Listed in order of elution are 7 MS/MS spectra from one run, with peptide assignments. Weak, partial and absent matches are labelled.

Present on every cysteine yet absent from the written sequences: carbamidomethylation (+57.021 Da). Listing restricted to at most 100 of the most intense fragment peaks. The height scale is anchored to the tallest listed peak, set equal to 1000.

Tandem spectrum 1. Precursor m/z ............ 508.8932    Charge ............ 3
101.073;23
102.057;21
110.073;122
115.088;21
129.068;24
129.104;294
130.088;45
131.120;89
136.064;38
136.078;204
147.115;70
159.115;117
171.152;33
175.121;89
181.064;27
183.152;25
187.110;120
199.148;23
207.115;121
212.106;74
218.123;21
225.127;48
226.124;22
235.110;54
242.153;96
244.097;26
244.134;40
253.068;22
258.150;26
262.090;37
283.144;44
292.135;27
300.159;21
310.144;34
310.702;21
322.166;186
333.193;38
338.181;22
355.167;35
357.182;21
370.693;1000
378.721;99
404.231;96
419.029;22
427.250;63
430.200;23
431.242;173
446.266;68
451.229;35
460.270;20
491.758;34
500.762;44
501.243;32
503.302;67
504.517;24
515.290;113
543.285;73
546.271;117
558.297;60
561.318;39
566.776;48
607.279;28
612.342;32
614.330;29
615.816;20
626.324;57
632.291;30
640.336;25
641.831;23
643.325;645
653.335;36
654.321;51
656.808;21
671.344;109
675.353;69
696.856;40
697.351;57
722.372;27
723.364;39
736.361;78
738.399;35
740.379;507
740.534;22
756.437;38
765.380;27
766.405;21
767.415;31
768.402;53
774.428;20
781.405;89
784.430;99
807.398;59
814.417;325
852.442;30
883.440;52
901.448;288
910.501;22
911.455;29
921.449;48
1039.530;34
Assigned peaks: 175.121 y1 | 503.302 y4 | 675.353 y6 | 338.181 y6++ | 774.428 y7 | 566.776 y10++ | 632.291 y11++ | 262.090 b2 | 501.243 y9-NH3++ | 102.057 Imm-E
Candidates, best first:
#1 NM[+15.9949]MNEDVGDEAKR, 0.80
#2 NMM[+15.9949]NEDVGDEAKR, 0.10
Neutral mass: 1523.658 Da

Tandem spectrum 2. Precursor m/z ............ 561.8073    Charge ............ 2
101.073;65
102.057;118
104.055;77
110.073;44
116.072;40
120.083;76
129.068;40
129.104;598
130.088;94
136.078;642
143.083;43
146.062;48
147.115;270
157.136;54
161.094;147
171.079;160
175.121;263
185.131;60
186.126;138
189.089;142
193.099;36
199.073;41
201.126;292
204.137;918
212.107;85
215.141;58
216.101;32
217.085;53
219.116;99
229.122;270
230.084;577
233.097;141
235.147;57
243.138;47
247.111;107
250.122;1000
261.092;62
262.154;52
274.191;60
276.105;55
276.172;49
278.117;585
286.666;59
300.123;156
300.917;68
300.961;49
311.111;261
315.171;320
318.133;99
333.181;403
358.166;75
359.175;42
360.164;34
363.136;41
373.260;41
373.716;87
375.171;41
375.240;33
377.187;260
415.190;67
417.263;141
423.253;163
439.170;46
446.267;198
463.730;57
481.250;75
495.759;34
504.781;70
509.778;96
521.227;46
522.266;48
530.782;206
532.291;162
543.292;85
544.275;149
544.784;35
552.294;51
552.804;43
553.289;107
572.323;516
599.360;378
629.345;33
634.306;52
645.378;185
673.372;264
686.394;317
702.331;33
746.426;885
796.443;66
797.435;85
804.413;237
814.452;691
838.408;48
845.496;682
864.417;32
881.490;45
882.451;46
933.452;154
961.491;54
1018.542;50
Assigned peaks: 175.121 y1 | 417.263 y3 | 532.291 y4 | 645.378 y5 | 746.426 y6 | 373.716 y6++ | 845.496 y7 | 423.253 y7++ | 504.781 y8++ | 278.117 b2 | 377.187 b3 | 261.092 b2-NH3 | 359.175 b3-H2O | 360.164 b3-NH3 | 250.122 a2 | 552.804 prec-H2O++ | 553.289 prec-NH3++ | 136.078 Imm-Y
Candidates, best first:
#1 NYVTLDNKR, 0.99
Modifications: none | Neutral mass: 1121.600 Da
Likely co-fragmented peptide: YM[+15.9949]QSPEVVR/2 at m/z 562.78, with 274.191 y2 | 311.111 b2 | 373.260 y3 | 439.170 b3 | 599.360 y5 | 686.394 y6 | 814.452 y7 | 961.491 y8

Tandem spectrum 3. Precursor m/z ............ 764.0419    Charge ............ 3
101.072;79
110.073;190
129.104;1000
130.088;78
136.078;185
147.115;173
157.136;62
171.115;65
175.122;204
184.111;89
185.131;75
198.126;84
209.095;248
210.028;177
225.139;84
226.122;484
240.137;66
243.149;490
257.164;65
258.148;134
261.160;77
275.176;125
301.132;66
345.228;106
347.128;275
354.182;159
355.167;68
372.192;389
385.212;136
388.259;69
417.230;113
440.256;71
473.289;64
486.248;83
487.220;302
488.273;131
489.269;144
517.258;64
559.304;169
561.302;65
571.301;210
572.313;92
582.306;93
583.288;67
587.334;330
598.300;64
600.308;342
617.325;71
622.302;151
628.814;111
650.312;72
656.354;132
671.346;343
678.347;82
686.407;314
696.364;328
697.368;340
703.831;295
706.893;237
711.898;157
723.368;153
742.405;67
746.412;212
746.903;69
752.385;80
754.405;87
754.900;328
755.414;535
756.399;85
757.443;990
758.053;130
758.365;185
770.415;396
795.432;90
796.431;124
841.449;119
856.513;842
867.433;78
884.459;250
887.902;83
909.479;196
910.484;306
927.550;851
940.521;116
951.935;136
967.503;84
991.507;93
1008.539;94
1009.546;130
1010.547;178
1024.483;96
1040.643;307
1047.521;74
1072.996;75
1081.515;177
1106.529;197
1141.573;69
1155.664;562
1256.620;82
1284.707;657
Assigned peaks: 147.115 y1 | 275.176 y2 | 388.259 y3 | 746.412 y6 | 991.507 y8 | 1106.529 y9 | 622.302 y10++ | 703.831 y11++ | 1024.483 y18++ | 1081.515 y19++ | 243.149 b2 | 656.354 b7 | 385.212 b8++ | 884.459 b9 | 1047.521 b10 | 650.312 b12++ | 887.902 b16++ | 951.935 b17++ | 129.104 y1-H2O | 130.088 y1-NH3 | 257.164 y2-H2O | 258.148 y2-NH3 | 1072.996 y19-NH3++ | 225.139 b2-H2O | 226.122 b2-NH3 | 354.182 b4-NH3 | 867.433 b9-NH3 | 758.365 prec-NH3+++ | 101.072 Imm-Q | 110.073 Imm-H | 136.078 Imm-Y
Candidates, best first:
#1 KNGADAVIDYHDNMTEQLQK, 0.99
Modifications: none | Neutral mass: 2289.104 Da

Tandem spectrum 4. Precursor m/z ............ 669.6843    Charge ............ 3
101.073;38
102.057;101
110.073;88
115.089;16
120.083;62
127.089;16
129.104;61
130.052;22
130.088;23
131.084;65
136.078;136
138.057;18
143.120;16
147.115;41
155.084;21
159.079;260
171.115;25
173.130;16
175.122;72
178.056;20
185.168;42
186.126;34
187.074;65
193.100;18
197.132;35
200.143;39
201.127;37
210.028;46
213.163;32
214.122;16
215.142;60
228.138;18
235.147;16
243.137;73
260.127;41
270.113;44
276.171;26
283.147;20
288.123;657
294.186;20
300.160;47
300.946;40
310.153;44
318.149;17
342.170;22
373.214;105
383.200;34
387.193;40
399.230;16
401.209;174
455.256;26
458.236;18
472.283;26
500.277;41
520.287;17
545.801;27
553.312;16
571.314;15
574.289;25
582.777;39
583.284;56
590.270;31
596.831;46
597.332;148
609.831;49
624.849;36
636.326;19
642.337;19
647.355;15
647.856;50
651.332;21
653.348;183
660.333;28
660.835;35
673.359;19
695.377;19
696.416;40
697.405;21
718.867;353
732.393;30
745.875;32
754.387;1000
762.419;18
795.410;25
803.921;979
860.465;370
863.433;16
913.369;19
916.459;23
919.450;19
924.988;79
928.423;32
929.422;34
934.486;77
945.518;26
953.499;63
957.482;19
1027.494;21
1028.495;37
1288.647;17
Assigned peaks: 175.122 y1 | 276.171 y2 | 934.486 y8 | 545.801 y9++ | 609.831 y10++ | 653.348 y11++ | 718.867 y12++ | 754.387 y13++ | 803.921 y14++ | 860.465 y15++ | 924.988 y16++ | 953.499 y17++ | 159.079 b2 | 288.123 b3 | 401.209 b4 | 500.277 b5 | 571.314 b6 | 1288.647 y11-NH3 | 745.875 y13-NH3++ | 795.410 y14-NH3++ | 270.113 b3-H2O | 383.200 b4-H2O | 553.312 b6-H2O | 131.084 a2 | 260.127 a3 | 373.214 a4 | 472.283 a5 | 143.120 internal VA-CO | 171.115 internal VA | 185.168 internal IV-CO | 187.074 internal GE | 213.163 internal IV | 215.142 internal EI-CO | 243.137 internal EI | 300.160 internal GEI | 399.230 internal GEIV | 101.073 Imm-Q | 102.057 Imm-E | 120.083 Imm-F
Candidates, best first:
#1 TGEIVAMSQRPTFNAQTR, 0.99
Modifications: none | Neutral mass: 2006.031 Da

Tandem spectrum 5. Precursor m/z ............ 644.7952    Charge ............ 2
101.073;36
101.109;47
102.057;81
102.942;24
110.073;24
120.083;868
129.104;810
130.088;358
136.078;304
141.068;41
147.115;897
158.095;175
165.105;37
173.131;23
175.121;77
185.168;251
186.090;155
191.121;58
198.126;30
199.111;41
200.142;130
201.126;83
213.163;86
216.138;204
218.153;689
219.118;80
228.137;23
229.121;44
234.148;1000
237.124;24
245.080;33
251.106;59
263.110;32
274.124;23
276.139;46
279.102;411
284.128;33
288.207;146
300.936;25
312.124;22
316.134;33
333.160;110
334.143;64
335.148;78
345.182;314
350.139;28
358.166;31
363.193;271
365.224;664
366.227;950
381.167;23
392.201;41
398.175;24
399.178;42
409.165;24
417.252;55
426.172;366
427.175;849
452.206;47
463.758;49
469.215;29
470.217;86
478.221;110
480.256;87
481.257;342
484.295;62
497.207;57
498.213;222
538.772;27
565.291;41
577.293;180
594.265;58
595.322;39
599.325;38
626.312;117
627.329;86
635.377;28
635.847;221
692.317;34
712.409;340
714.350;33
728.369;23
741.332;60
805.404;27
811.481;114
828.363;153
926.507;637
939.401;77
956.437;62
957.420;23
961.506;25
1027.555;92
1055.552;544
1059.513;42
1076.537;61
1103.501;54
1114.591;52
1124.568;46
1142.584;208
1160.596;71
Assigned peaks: 147.115 y1 | 392.201 y3 | 594.265 y5 | 741.332 y6 | 828.363 y7 | 956.437 y8 | 1103.501 y9 | 186.090 b2 | 333.160 b3 | 129.104 y1-H2O | 130.088 y1-NH3 | 939.401 y8-NH3 | 316.134 b3-NH3 | 158.095 a2 | 101.073 Imm-Q | 101.109 Imm-K | 120.083 Imm-F
Candidates, best first:
#1 NAFQSFSDNMK, 0.99
Modifications: none | Neutral mass: 1287.576 Da

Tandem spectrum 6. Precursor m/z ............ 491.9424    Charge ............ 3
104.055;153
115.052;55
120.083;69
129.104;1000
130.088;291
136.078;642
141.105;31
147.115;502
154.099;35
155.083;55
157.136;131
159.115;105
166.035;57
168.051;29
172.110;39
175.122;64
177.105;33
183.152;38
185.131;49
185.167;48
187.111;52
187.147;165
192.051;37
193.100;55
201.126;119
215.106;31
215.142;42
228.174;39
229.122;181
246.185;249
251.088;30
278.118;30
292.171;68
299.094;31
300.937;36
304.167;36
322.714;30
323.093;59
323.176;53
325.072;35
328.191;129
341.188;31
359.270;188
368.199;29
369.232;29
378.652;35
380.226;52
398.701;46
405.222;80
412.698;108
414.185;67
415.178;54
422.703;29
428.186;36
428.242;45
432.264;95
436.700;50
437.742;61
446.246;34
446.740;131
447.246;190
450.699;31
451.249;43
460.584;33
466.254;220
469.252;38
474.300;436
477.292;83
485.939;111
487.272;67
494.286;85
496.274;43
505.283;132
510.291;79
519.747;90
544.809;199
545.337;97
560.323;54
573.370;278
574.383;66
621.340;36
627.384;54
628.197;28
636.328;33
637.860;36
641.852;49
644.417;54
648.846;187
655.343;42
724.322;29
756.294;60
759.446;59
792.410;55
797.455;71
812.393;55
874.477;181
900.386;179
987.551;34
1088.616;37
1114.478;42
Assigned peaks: 175.122 y1 | 304.167 y2 | 432.264 y3 | 644.417 y5 | 322.714 y5++ | 759.446 y6 | 380.226 y6++ | 874.477 y7 | 437.742 y7++ | 987.551 y8 | 494.286 y8++ | 1088.616 y9 | 544.809 y9++ | 637.860 y11++ | 627.384 y5-NH3 | 368.199 b4-H2O | 469.252 b5-H2O | 812.393 b8-H2O | 172.110 a2 | 485.939 prec-H2O+++
Candidates, best first:
#1 QASVTIDDVLKER, 0.90
Modifications: none | Neutral mass: 1472.805 Da

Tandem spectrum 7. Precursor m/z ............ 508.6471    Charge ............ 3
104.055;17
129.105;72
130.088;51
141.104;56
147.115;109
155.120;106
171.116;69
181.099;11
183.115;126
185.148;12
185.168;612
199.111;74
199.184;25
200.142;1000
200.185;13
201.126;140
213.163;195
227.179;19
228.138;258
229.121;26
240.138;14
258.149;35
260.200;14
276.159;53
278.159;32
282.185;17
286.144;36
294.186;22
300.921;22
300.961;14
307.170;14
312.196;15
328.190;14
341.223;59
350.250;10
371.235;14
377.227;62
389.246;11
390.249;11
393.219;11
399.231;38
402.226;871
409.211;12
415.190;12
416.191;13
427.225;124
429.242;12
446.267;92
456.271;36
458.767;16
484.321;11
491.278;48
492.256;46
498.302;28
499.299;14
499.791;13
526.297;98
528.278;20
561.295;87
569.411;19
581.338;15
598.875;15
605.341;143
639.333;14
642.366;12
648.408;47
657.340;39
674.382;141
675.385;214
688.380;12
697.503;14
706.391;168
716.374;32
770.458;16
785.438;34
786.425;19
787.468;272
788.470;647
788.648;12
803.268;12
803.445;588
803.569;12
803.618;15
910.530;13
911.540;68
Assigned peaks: 147.115 y1 | 260.200 y2 | 569.411 y5 | 697.503 y6 | 598.875 y10++ | 648.408 y11++ | 229.121 b2 | 328.190 b3 | 129.105 y1-H2O | 130.088 y1-NH3 | 201.126 a2
Candidates, best first:
#1 DIVEEQLKPLVIK, 0.90
Modifications: none | Neutral mass: 1522.919 Da
Likely co-fragmented peptide: NILLDGLEK/2 at m/z 507.80, with 228.138 b2 | 276.159 y2 | 341.223 b3 | 389.246 y3 | 446.267 y4 | 561.295 y5 | 674.382 y6 | 787.468 y7

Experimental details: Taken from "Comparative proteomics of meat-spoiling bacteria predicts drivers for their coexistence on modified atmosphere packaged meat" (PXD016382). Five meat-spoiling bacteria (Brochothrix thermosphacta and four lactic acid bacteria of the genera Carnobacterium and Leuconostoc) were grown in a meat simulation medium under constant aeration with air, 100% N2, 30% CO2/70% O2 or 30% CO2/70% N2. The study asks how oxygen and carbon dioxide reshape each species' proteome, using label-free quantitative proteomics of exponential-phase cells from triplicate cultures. Recorded for this sample: material: bacterial cells; medium: meat simulation medium; time: exponential growth phase. The enzyme used for digestion was trypsin. Instrument = Q Exactive HF-X; fragmentation = HCD.